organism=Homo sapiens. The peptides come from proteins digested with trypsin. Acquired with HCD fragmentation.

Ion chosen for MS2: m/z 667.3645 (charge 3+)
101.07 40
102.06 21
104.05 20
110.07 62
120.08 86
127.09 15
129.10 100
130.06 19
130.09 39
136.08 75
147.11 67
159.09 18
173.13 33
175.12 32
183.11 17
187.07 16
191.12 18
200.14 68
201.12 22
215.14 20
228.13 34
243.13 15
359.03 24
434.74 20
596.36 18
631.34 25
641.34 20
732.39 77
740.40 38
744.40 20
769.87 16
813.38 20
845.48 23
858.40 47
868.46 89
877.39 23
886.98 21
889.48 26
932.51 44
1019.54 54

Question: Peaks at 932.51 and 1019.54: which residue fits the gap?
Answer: Measured gap 87.03 versus residue mass 87.03: a match to serine (S).

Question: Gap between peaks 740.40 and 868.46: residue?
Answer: A residue mass of 128.06, that of glutamine (Q), matches the observed gap of 128.06.

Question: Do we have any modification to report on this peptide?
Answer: No, nothing to report.

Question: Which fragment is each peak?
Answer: y1 +K at 147.11 | y5 at 631.34 | y6 +T at 732.39 | y7 +I at 845.48 | y8 +S at 932.51 | y9 +S at 1019.54 | y15^2 at 886.98 | b2 +NI at 228.13 | b6 at 740.40 | b7 +Q at 868.46 | b7^2 at 434.74 | y1-H2O at 129.10 | y1-NH3 at 130.09 | a2 at 200.14 | internal IS-CO at 173.13 | internal IS-H2O at 183.11 | internal IS at 201.12 | internal IT at 215.14 | internal IE at 243.13 | Imm-Q at 101.07 | Imm-E at 102.06

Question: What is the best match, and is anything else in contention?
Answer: NINRIEQISSITNQELK
Confidence: very high, 99%
Other candidates: none in contention

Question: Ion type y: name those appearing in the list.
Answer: y1, y5, y6, y7, y8, y9 and y15.

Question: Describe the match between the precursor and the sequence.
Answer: The deviation from the calculated m/z of 667.3639 is +0.9 ppm.

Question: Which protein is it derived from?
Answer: Intraflagellar transport protein 74 homolog (IFT74, Q96LB3), residues 403 to 419.

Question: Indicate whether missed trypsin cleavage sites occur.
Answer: 1 altogether: after R4.